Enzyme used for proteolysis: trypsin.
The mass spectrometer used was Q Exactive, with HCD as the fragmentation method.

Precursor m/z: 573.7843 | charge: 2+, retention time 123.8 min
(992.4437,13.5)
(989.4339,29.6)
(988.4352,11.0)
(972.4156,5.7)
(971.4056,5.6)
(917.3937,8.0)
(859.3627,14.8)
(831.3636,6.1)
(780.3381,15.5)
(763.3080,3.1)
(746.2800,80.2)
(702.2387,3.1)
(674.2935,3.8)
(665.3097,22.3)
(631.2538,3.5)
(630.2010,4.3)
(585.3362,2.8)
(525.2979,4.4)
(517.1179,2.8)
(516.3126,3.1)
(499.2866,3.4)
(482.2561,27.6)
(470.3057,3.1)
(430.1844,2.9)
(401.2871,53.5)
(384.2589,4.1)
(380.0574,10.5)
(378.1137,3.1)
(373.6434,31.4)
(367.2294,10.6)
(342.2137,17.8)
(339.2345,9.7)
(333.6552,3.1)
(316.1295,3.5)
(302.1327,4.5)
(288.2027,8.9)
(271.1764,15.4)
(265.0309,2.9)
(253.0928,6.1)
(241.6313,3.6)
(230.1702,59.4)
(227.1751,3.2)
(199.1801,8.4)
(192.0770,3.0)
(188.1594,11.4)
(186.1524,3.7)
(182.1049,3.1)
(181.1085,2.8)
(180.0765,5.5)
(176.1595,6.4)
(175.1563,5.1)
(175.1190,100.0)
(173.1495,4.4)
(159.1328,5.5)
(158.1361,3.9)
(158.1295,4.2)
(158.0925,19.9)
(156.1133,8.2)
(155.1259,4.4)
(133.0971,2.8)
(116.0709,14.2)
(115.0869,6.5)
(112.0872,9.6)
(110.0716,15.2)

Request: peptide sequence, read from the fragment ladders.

Neutral mass 1145.554 Da (precursor m/z 573.7843, 2+).

y series from the C-terminal end, starting value H2O + H+ (19.018):
y1 175.1190: +156.1012 = R
y2 288.2027: +113.0837 = L/I
y3 401.2871: +113.0844 = L/I
y4 516.3126: +115.0255 = D
y5 665.3097: +148.9971 = C(+45.99)
y6 780.3381: +115.0284 = D
Difference between MH+ and the last y ion: 366.22 = H with the terminal +229.16

b ions, from the N-terminus, starting at a proton (1.007):
b1 367.2294: +366.2221 = H with the terminal +229.16
b2 482.2561: +115.0267 = D
b3 631.2538: +148.9977 = C(+45.99)
b4 746.2800: +115.0262 = D
b5 859.3627: +113.0827 = L/I
Gap from the last b ion to MH+ - H2O: 269.19 = perhaps L/I + R (order unknown)

The assignment is [TMT6plex]-HDC[Methylthio]DLLR, and calculation gives its mass as 1145.552 Da. The steps do not tell L from I, so the letters chosen there are not shown by the ladders.

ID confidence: secure, 99%
Explained peaks: immonium H (110.0716), immonium R-NH3 (112.0872), y1-NH3 (158.0925), y1 (175.1190), internal LL-CO (199.1801), internal LL (227.1751), whole tag (230.1702), internal DC[Methylthio] (265.0309), y2-NH3 (271.1764), y2 (288.2027), a1 (339.2345), b1 (367.2294), b4++ (373.6434), internal C[Methylthio]DL (378.1137), internal DC[Methylthio]D (380.0574), y3-NH3 (384.2589), y3 (401.2871), b5++ (430.1844), b2 (482.2561), y4-NH3 (499.2866), y4 (516.3126), b3 (631.2538), y5 (665.3097), b4 (746.2800), y6-NH3 (763.3080), y6 (780.3381), a5 (831.3636), b5 (859.3627)